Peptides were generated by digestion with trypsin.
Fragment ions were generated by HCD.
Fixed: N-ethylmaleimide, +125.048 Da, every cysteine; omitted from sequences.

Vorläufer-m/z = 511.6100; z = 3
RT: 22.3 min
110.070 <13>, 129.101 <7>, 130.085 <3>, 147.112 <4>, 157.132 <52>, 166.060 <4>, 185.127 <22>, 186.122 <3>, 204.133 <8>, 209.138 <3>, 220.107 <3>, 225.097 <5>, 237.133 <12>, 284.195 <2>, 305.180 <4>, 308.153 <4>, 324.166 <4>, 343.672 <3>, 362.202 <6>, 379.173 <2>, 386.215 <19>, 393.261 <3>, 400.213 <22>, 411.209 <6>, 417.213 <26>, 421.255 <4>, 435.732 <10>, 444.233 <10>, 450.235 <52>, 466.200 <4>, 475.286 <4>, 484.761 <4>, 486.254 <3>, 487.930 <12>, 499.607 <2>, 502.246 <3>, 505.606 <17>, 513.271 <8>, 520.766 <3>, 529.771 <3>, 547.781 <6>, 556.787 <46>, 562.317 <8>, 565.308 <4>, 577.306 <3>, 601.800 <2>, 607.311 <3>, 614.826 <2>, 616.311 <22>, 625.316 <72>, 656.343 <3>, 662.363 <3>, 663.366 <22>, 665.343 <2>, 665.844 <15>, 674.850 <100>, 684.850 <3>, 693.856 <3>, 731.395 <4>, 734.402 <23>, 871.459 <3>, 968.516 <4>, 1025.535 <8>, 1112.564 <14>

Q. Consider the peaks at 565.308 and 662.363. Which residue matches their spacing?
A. gap=97.055; residue=proline (P); residue mass=97.053

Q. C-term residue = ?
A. Lysine, i.e. K.

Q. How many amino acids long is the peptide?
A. Length: 16 residues.

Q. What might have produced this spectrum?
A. {"AIVHSGPHATSLGTGK": "99%"}

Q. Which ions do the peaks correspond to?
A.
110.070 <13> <Imm-H>, 129.101 <7> <y1-18>, 130.085 <3> <y1-17>, 147.112 <4> <y1>, 157.132 <52> <a2>, 166.060 <4> <none>, 185.127 <22> <b2>, 186.122 <3> <y2-18>, 204.133 <8> <y2>, 209.138 <3> <internal VH-28>, 220.107 <3> <none>, 225.097 <5> <internal HS>, 237.133 <12> <internal VH>, 284.195 <2> <b3>, 305.180 <4> <y3>, 308.153 <4> <none>, 324.166 <4> <internal VHS>, 343.672 <3> <none>, 362.202 <6> <y4>, 379.173 <2> <internal HSGP>, 386.215 <19> <none>, 393.261 <3> <a4>, 400.213 <22> <b8^2+>, 411.209 <6> <none>, 417.213 <26> <y13^3+>, 421.255 <4> <b4>, 435.732 <10> <b9^2+>, 444.233 <10> <none>, 450.235 <52> <y14^3+>, 466.200 <4> <none>, 475.286 <4> <y5>, 484.761 <4> <y10^2+>, 486.254 <3> <b10^2+>, 487.930 <12> <y15^3+>, 499.607 <2> <none>, 502.246 <3> <none>, 505.606 <17> <p-18^3+>, 513.271 <8> <y11^2+>, 520.766 <3> <b11-18^2+>, 529.771 <3> <b11^2+>, 547.781 <6> <y12-18^2+>, 556.787 <46> <y12^2+>, 562.317 <8> <y6>, 565.308 <4> <b6>, 577.306 <3> <b12-18^2+>, 601.800 <2> <none>, 607.311 <3> <none>, 614.826 <2> <b13^2+>, 616.311 <22> <y13-18^2+>, 625.316 <72> <y13^2+>, 656.343 <3> <b14-18^2+>, 662.363 <3> <b7>, 663.366 <22> <y7>, 665.343 <2> <b14^2+>, 665.844 <15> <y14-18^2+>, 674.850 <100> <y14^2+>, 684.850 <3> <b15-18^2+>, 693.856 <3> <b15^2+>, 731.395 <4> <y15^2+>, 734.402 <23> <y8>, 871.459 <3> <y9>, 968.516 <4> <y10>, 1025.535 <8> <y11>, 1112.564 <14> <y12>